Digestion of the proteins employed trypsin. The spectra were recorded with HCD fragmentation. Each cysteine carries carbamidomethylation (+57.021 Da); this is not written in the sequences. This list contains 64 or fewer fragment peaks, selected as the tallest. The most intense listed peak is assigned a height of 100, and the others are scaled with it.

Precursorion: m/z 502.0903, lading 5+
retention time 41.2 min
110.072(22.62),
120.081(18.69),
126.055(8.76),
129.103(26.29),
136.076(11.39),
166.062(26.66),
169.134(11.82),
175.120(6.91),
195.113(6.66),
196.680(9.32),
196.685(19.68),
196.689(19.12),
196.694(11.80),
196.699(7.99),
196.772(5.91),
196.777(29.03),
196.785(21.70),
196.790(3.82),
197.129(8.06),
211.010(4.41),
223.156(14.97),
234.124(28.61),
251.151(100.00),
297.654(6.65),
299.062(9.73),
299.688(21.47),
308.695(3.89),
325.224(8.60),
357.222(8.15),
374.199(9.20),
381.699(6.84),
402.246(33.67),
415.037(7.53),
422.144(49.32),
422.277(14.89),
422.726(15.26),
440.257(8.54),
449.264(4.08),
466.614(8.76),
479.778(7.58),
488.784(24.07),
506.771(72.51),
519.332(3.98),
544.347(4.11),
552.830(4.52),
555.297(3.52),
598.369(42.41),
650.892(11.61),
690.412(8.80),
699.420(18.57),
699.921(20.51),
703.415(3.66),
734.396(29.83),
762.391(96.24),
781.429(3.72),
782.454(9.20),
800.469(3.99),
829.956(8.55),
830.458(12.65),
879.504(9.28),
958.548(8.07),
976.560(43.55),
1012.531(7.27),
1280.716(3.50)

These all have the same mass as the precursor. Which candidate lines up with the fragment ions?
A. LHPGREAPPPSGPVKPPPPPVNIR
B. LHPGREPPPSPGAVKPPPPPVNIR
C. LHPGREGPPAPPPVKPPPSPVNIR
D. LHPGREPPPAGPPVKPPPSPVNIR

Choice C (LHPGREGPPAPPPVKPPPSPVNIR). Matched b and y fragment ions: 5 for A, 5 for B, 19 for C and 15 for D.

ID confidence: 99%
Peaks accounted for: y1+ at 175.120, y3+ at 402.246, y5+ at 598.369, y5++ at 299.688, y7+ at 782.454, y8+ at 879.504, y8++ at 440.257, y9+ at 976.560, y9++ at 488.784, y10++ at 552.830, y12++ at 650.892, y13++ at 699.420, y13+++ at 466.614, b2+ at 251.151, b7++ at 374.199, b8++ at 422.726, b10+ at 1012.531, b10++ at 506.771, b11++ at 555.297, y9-H2O+ at 958.548, y9-H2O++ at 479.778, y13-H2O++ at 690.412, a2+ at 223.156, int(PV-CO) at 169.134, int(PP) at 195.113, int(PV) at 197.129, int(PVK) at 325.224, int(PPVK) at 422.277, int(PPPVK) at 519.332, imm. H at 110.072, y13++ 13C at 699.921